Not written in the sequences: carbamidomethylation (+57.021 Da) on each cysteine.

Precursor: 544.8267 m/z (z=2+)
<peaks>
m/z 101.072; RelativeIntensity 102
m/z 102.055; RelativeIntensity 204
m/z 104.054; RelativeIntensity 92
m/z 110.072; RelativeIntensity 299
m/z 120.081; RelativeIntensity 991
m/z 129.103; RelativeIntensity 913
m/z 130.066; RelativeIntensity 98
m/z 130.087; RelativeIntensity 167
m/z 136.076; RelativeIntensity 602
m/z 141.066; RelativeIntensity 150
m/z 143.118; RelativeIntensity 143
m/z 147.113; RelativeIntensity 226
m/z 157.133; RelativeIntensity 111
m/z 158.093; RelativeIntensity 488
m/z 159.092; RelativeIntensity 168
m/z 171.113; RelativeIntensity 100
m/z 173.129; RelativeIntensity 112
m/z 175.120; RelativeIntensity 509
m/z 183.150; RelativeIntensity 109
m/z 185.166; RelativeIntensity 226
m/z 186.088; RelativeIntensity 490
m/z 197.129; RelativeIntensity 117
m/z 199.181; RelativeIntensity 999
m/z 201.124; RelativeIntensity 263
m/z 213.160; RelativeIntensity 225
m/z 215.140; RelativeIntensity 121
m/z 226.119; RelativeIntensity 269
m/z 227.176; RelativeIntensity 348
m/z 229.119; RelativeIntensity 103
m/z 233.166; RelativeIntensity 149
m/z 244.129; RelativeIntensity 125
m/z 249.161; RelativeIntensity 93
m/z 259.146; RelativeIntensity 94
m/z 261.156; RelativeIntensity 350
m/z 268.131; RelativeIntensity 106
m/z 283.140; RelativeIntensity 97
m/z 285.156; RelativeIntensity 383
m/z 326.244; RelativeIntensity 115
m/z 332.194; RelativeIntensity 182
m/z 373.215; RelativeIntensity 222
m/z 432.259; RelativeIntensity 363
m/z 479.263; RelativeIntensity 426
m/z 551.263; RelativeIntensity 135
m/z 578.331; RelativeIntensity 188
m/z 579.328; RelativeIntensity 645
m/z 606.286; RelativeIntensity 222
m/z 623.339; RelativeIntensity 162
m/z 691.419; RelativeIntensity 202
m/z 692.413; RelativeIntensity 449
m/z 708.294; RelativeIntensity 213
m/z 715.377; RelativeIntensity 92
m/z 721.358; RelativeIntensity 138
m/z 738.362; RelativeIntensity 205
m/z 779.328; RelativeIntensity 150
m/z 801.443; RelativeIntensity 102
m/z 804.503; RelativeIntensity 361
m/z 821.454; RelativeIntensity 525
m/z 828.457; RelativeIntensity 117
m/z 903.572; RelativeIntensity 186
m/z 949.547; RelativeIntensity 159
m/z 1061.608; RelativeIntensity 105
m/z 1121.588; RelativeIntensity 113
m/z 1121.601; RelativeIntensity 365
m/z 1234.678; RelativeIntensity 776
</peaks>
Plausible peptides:
- NAVLLVFANK, 0.99
Mods: none; Formula: C51H85N13O13; Monoisotopic mass: 1087.6390 Da; Precursor mass error: -0.1 ppm; Intensity explained: 35%; Bonds covered: 8 of 9; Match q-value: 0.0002; Observed mass: 1087.639 Da; Stretches of unproven order: N1-A2
Assigned peaks:
- 120.081: F immonium
- 129.103: y1-H2O
- 130.087: y1-NH3
- 147.113: y1
- 158.093: a2
- 186.088: b2
- 244.129: y2-NH3
- 261.156: y2
- 268.131: b3-NH3
- 285.156: b3
- 326.244: internal-VLL
- 332.194: y3
- 479.263: y4
- 578.331: y5
- 691.419: y6
- 804.503: y7
- 903.572: y8

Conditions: Sample from Trypanosoma brucei. Conditions of this sample: material: cells; time: bloodstream form. The enzyme used for digestion was trypsin. The instrument used was Q Exactive. Charge deconvolution was applied to those fragments whose charge was readable.